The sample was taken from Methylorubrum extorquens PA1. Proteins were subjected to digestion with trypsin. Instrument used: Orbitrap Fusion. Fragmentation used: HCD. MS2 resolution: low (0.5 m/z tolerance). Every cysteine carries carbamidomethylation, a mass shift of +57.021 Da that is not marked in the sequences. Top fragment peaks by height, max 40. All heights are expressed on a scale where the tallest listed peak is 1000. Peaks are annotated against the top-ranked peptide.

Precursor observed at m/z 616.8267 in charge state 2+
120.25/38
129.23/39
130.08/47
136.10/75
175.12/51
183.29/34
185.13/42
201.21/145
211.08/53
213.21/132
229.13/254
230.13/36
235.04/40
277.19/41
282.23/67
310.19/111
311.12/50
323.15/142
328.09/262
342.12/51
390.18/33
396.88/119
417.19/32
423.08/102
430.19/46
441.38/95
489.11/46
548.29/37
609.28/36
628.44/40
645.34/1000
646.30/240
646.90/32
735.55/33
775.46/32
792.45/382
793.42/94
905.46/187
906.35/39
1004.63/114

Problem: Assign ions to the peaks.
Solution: 175.12 = y1 +R | 417.19 = y3 +NQ | 548.29 = y4 +M | 645.34 = y5 +P | 323.15 = y5++ | 792.45 = y6 +F | 396.88 = y6++ | 905.46 = y7 +L | 1004.63 = y8 +V | 229.13 = b2 +EV | 328.09 = b3 +V | 441.38 = b4 +L | 628.44 = y5-NH3 | 775.46 = y6-NH3 | 211.08 = b2-H2O | 310.19 = b3-H2O | 201.21 = a2 | 646.30 = y5 iso1 | 793.42 = y6 iso1 | 906.35 = y7 iso1

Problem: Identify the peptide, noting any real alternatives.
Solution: EVVLFPMNQR (prob. 99%)